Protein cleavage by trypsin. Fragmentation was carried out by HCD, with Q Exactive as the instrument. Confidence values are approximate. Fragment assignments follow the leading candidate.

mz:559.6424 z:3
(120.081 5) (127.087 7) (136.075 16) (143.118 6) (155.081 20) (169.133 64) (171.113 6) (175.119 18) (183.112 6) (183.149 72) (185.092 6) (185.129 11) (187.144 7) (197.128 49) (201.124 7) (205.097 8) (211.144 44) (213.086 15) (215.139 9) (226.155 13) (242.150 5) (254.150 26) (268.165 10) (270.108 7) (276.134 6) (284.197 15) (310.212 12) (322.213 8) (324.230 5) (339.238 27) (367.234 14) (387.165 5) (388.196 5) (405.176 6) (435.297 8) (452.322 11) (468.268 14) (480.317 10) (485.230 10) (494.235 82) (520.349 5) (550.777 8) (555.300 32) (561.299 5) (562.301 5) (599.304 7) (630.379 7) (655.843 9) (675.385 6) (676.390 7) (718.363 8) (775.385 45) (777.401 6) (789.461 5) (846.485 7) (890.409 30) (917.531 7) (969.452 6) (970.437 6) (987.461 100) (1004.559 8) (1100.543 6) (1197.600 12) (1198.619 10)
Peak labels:
y1	175.119
y4	468.268
y5	555.300
y6	718.363
y7	775.385
y7^2+	388.196
y8	890.409
y9	987.461
y9^2+	494.235
y10	1100.543
y10^2+	550.777
y11	1197.600
y11^2+	599.304
y12^2+	655.843
b2	171.113
b3	268.165
b4	367.234
b5	480.317
y9-H2O	969.452
y9-NH3	970.437
y9-H2O^2+	485.230
a2	143.118
a4	339.238
a5	452.322
int GP-CO	127.087
int GP	155.081
int PV-CO	169.133
int LP-CO	183.149
int PD-CO	185.092
int PV	197.128
int LP	211.144
int PD	213.086
int GPV	254.150
int PDG	270.108
int PVL	310.212
int LPL	324.230
int PVLPL	520.349
Imm-Y	136.075
Ranked matches:
  LGPVLPLPDGYSGHVR (confidence 99%)
PTMs: none; Formula: C77H121N21O21; Calculated mass: 1675.9046 Da; Mass error: +0.5 ppm; Share of listed intensity explained: 81%; Measured neutral mass: 1675.905 Da